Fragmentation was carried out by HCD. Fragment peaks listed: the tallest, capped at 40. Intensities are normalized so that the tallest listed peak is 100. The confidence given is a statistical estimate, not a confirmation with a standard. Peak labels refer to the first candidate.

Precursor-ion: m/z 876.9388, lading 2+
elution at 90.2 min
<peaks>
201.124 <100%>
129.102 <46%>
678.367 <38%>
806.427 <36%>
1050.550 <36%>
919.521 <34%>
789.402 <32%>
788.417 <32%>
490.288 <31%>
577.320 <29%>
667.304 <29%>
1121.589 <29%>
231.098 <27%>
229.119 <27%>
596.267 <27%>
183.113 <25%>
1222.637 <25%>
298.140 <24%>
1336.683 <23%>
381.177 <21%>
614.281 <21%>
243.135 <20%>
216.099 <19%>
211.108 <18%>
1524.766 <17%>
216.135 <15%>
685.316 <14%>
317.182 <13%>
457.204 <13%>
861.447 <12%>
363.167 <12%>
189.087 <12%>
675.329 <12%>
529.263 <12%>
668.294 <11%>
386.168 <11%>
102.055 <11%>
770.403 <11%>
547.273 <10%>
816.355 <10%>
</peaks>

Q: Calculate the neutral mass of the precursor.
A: M = (m/z − 1.00728) × 2 = 1751.863 Da.

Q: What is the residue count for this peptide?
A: Residues: 16.

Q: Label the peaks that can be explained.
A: a_1 (102.055) | int. ST (189.087) | a_2 (201.124) | b_2-H2O (211.108) | int. TN (216.099) | int. SK (216.135) | b_2 (229.119) | int. TE (231.098) | y_2-H2O (243.135) | b_3-H2O (298.140) | int. TSK (317.182) | y_4 (490.288) | y_5 (577.320) | b_6-H2O (614.281) | y_6 (678.367) | b_7-H2O (685.316) | y_7-H2O (788.417) | y_7-NH3 (789.402) | y_7 (806.427) | b_8-H2O (816.355) | y_9 (1050.550) | y_10 (1121.589) | y_11 (1222.637) | y_12 (1336.683) | y_14 (1524.766)

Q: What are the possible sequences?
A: EVSTNTAMIQTSKTEI 99%